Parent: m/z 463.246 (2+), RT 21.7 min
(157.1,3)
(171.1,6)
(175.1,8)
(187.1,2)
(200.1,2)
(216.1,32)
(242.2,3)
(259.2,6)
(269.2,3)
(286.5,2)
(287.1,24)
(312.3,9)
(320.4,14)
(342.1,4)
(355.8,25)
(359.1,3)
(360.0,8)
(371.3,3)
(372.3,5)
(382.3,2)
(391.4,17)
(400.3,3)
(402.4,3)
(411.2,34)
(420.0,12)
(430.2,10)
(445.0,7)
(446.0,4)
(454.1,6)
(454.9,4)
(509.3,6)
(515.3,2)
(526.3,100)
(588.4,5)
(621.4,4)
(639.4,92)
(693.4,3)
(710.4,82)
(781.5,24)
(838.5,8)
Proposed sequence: SGAAIDVHR [very strong]
Modified residues: none
Calculated mass: 924.4777 Da
Share of listed intensity explained: 87%
Bond coverage: 8 of 8
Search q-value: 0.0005
Peaks accounted for:
526.3,y4
639.4,y5
710.4,y6
411.2,y3
216.1,b3
355.8,y6(2+)
287.1,b4
781.5,y7
391.4,y7(2+)
320.4,y5(2+)
420.0,y8(2+)
312.3,y2
838.5,y8
175.1,y1
259.2,a4
509.3,y4-NH3
372.3,a5
621.4,y5-H2O
400.3,b5
269.2,b4-H2O
157.1,y1-H2O
693.4,y6-NH3
515.3,b6

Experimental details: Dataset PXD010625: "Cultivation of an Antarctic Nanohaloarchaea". Conditions of this sample: run type: fraction series; organism: Candidatus Nanohaloarchaeum antarcticus with Halorubrum lacusprofundi (enrichment co-culture); material: cells (whole cell protein extract); extract: SDS-PAGE gel slice, in-gel trypsin digest; fraction: gel slice 175-315 kDa. Protein digestion was performed with trypsin. Mass spectrometer used: Orbitrap Fusion Lumos. Fragment masses are of low resolution, good to about 0.5 m/z.